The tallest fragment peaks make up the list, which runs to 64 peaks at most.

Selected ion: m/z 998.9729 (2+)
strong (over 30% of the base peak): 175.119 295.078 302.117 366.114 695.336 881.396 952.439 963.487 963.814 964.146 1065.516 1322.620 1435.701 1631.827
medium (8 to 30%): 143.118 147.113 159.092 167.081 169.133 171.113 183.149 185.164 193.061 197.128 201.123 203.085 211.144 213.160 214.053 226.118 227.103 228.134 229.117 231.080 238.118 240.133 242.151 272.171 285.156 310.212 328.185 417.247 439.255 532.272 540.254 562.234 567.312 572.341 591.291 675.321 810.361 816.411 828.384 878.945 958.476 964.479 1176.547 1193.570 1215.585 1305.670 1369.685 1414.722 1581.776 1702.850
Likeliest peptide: M(ox)M(ox)APVLEQLAADYDGNVK [99%]
Chemical formula: C85H137N21O30S2 | Calculated mass: 1995.9282 Da | Error: +1.5 ppm | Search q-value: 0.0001 | Residues the ladder does not order: P4-V5, G15-V17
Labelled peaks:
147.113 y1
417.247 y4
532.272 y5
695.336 y6
810.361 y7
881.396 y8
952.439 y9
1065.516 y10
1193.570 y11
1322.620 y12
1435.701 y13
1631.827 y15
816.411 y15²⁺
1702.850 y16
295.078 b2
366.114 b3
562.234 b5
675.321 b6
1176.547 y11-NH3
231.080 b2-CH4SO
302.117 b3-CH4SO
169.133 int. PV-CO
185.164 int. VL-CO
197.128 int. PV
213.160 int. VL
242.151 int. QL
310.212 int. PVL
439.255 int. PVLE
567.312 int. PVLEQ

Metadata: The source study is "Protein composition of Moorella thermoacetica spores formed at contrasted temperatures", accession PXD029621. The sample derives from Moorella thermoacetica ATCC 39073. Recorded for this sample: strain: ATCC 39073; material: spores; treatment: sporulation at 55 °C; medium: meat liver agar; extract: total spore protein extract. The peptides result from digestion with trypsin. The spectra come from Exactive Plus, and fragmentation was by HCD.